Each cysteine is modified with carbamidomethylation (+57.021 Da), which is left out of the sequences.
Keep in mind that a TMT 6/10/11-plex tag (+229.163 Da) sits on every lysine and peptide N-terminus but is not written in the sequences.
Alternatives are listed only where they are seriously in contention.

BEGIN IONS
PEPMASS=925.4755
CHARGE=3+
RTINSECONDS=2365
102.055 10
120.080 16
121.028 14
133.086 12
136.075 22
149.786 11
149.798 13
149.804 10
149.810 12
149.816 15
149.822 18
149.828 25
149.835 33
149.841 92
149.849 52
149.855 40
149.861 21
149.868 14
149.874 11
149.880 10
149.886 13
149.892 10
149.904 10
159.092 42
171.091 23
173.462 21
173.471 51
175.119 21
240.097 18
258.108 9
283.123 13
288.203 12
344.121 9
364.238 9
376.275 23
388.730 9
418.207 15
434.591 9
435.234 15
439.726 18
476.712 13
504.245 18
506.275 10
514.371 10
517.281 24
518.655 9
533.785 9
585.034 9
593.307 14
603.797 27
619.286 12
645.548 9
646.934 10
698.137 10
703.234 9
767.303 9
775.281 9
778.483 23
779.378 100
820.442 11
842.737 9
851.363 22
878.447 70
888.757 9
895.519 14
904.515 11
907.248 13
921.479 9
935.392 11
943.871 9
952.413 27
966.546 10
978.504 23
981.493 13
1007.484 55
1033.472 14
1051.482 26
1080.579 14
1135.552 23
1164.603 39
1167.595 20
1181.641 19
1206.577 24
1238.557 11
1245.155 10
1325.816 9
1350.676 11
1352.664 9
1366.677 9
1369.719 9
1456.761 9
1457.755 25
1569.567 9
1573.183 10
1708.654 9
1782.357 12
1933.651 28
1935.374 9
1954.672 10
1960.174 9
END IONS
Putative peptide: ATDFDVEQALSSTTNAN[Deamidated]YTLIIR as its M+1 isotope
Estimated probability: 0.60
Also possible: ATDFDVEQALSSTTN[Deamidated]ANYTLIIR as its M+1 isotope (0.25); other (0.15)
Measured neutral mass: 2773.405 Da (M+1 peak)
Labelled peaks (top candidate):
- 102.055: E immonium
- 120.080: F immonium
- 136.075: Y immonium
- 175.119: y1
- 288.203: y2
- 514.371: y4
- 517.281: b3
- 778.483: y6
- 779.378: b5
- 878.447: b6
- 1007.484: b7
- 1135.552: b8
- 1206.577: b9
- 1350.676: y12-NH3

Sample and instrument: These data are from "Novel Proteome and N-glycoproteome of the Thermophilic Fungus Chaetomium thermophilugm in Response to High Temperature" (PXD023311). The sample originates from Thermochaetoides thermophila. Recorded for this sample: strain: CGMCC 3.17990; material: mycelium; medium: CCM medium; time: 3 days growth; temperature: 30, 50 and 55 °C mixed in one TMT set; fraction: 4. The peptides come from proteins digested with trypsin. Precursors were fragmented using HCD; instrument: Q Exactive Plus.